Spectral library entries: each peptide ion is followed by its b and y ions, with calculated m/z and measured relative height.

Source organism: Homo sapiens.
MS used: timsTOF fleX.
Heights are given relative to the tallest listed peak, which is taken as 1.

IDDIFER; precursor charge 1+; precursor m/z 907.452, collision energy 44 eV
451.230|0.67 <y3>
457.229|0.69 <b4>
564.314|1.00 <y4>
679.341|0.78 <y5>
733.340|0.09 <b6>

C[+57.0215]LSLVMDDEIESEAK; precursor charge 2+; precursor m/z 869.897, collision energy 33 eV
274.122|1.00 <b2>
361.154|0.41 <b3>
434.225|0.71 <y4>
474.238|0.76 <b4>
563.267|0.66 <y5>
573.307|0.89 <b5>
676.351|0.67 <y6>
704.347|0.66 <b6>
805.394|0.44 <y7>
920.421|0.71 <y8>
1035.448|0.59 <y9>
1166.488|0.75 <y10>
1176.527|0.59 <b10>
1265.557|0.29 <y11>
1378.641|0.60 <y12>
1465.673|0.60 <y13>

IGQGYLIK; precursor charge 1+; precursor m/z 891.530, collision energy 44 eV
299.171|0.96 <b3>
519.256|0.26 <b5>
593.366|0.75 <y5>
632.340|0.15 <b6>
721.424|0.62 <y6>
745.424|1.00 <b7>
778.446|0.74 <y7>

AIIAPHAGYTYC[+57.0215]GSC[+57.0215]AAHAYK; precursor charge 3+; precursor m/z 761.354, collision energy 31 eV
298.213|1.00 <b3>
369.250|0.20 <b4>
562.734|0.47 <y10(2+)>
644.266|0.33 <y11(2+)>
660.346|0.20 <y6>
674.398|0.45 <b7>
820.377|0.14 <y7>
840.351|0.75 <y15(2+)>
894.483|0.34 <b9>
907.409|0.28 <y8>
908.880|0.38 <y16(2+)>
957.406|0.38 <y17(2+)>
964.431|0.36 <y9>
986.943|0.13 <b19(2+)>
992.925|0.26 <y18(2+)>
1049.467|0.53 <y19(2+)>
1068.475|0.27 <b20(2+)>
1124.461|0.39 <y10>
1318.625|0.18 <b12>

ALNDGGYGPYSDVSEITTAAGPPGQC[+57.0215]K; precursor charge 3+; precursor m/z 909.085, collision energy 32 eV
307.143|0.37 <y2>
528.241|0.26 <b6>
544.264|0.50 <y11(2+)>
589.276|0.36 <y5>
600.806|0.37 <y12(2+)>
686.329|1.00 <y6>
691.305|0.37 <b7>
743.350|0.92 <y7>
814.388|0.44 <y8>
859.407|0.31 <y17(2+)>
885.425|0.23 <y9>
986.472|0.19 <y10>
989.465|0.22 <y19(2+)>
1017.975|0.18 <y20(2+)>
1087.520|0.14 <y11>
1156.529|0.20 <y23(2+)>
1200.604|0.04 <y12>
1210.501|0.18 <b12>
1214.042|0.15 <y24(2+)>
1309.570|0.10 <b13>
1329.647|0.18 <y13>
1396.602|0.18 <b14>
1525.644|0.08 <b15>